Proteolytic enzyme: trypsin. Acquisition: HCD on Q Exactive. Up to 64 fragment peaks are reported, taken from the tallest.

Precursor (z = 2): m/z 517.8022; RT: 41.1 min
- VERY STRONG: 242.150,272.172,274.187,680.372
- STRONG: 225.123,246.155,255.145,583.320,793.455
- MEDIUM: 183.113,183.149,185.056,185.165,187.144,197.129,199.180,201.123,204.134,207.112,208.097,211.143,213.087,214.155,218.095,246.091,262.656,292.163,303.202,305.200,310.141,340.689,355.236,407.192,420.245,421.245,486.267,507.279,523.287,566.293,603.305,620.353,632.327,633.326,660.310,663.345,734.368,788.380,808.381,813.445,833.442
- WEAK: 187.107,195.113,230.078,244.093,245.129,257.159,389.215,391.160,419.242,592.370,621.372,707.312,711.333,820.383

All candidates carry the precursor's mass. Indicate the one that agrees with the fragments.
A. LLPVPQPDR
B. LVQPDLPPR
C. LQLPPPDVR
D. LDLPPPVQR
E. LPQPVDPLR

Chosen: C (LQLPPPDVR).

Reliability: 99%
Peak annotations: 274.187 -> y2, 680.372 -> y6, 242.150 -> b2, 583.320 -> y5, 793.455 -> y7, 225.123 -> b2-NH3, 486.267 -> y4, 407.192 -> int PPPD, 292.163 -> y5++, 183.149 -> int LP-CO, 211.143 -> int LP, 214.155 -> a2, 663.345 -> y6-NH3, 566.293 -> y5-NH3, 213.087 -> int PD, 310.141 -> int PPD, 355.236 -> b3, 340.689 -> y6++, 195.113 -> int PP, 389.215 -> y3, 257.159 -> y2-NH3